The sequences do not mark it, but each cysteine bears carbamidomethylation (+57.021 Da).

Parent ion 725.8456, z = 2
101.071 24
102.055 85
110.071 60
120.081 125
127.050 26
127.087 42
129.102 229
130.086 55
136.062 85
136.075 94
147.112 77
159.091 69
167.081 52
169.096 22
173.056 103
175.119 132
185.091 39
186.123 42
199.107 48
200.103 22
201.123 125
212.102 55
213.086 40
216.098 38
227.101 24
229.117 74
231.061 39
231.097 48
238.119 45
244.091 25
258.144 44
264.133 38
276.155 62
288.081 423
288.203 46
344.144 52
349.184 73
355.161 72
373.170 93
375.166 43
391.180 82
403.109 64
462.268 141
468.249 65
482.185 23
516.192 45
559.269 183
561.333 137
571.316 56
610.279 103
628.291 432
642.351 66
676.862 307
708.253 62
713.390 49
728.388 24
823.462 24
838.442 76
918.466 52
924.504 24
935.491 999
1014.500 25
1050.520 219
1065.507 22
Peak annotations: 935.491 [y8+] | 288.081 [b3+] | 1050.520 [y9+] | 462.268 [y4+] | 561.333 [y5+] | 175.119 [y1+] | 201.123 [int LS] | 173.056 [b2+] | 136.075 [immonium Y] | 838.442 [y7+] | 229.117 [int DL] | 349.184 [y3+] | 468.249 [y8++] | 212.102 [int PN] | 344.144 [int DDL] | 918.466 [y8-NH3+] | 516.192 [b5+] | 375.166 [int PNY] | 213.086 [int DP] | 185.091 [int DP-CO] | 231.061 [int DD]
Possible identities:
#1 GDDLDPNYVLSSR - 99%
Modifications: none; Cleavages seen: 9 of 12; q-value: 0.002; Measured neutral mass: 1449.677 Da; Specificity: one end was not made by the enzyme; Order not shown by the fragments: G1-D2, N7-Y8

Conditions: The study covers Macaca mulatta and Rattus norvegicus. Conditions of this sample: material: dorsolateral prefrontal cortex; time: 28.6 years of age; age group: aged; extract: heat-stable fraction, TiO2 phosphopeptide enrichment. The peptides come from proteins digested with trypsin. These spectra were measured on Q Exactive.